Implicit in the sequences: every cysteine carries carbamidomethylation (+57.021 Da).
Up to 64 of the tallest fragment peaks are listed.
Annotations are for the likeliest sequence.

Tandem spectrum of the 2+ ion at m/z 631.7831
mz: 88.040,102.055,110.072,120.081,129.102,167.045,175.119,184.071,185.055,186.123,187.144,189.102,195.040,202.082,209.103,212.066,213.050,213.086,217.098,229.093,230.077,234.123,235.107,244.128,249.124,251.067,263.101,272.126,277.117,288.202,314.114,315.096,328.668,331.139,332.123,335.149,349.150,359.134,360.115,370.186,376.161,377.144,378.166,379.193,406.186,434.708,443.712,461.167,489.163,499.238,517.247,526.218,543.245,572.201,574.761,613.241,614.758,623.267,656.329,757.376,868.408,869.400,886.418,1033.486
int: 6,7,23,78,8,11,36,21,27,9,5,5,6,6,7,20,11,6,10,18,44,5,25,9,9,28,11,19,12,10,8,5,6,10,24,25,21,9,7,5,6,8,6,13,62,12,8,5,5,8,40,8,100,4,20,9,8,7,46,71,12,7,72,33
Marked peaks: E immonium at 102.055, H immonium at 110.072, F immonium at 120.081, y1 at 175.119, a2 at 202.082, HA internal at 209.103, b2-18 at 212.066, b2-17 at 213.050, b2 at 230.077, N[+0.9840]F-28 internal at 235.107, FE-28 internal at 249.124, N[+0.9840]F internal at 263.101, FE internal at 277.117, y5^2+ at 328.668, y2 at 335.149, a3 at 349.150, b3-18 at 359.134, b3-17 at 360.115, y6-18^2+ at 370.186, b3 at 377.144, FET internal at 378.166, y6^2+ at 379.193, y3 at 406.186, y7-18^2+ at 434.708, y7^2+ at 443.712, b4-17 at 489.163, y8^2+ at 517.247, y4-17 at 526.218, y4 at 543.245, y9^2+ at 574.761, precursor-17^2+ at 623.267, y5 at 656.329, y6 at 757.376, y7-18 at 868.408, y7-17 at 869.400, y7 at 886.418, y8 at 1033.486
ID: NN[+0.9840]FETLHACR (0.95); else N[+0.9840]NFETLHACR (0.05)
Localization is not certain.
Modifications: deamidation on N2
Theoretical neutral mass: 1261.5510 Da
Bonds covered: 9 of 9
Neutral mass: 1261.552 Da
Order not shown by the fragments: none

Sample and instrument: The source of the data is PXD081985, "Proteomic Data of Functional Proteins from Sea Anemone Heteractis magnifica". Proteins of the sea anemone Heteractis magnifica tentacle and column were profiled by integrating transcriptome and shotgun proteomics to catalogue venom and functional protein families. This deposit holds tissue proteome runs; the tissues were compared descriptively. Experimental condition: organism: Heteractis magnifica; material: tentacle tissue. Digestion protease: trypsin. Precursors were fragmented using HCD; instrument: Q Exactive.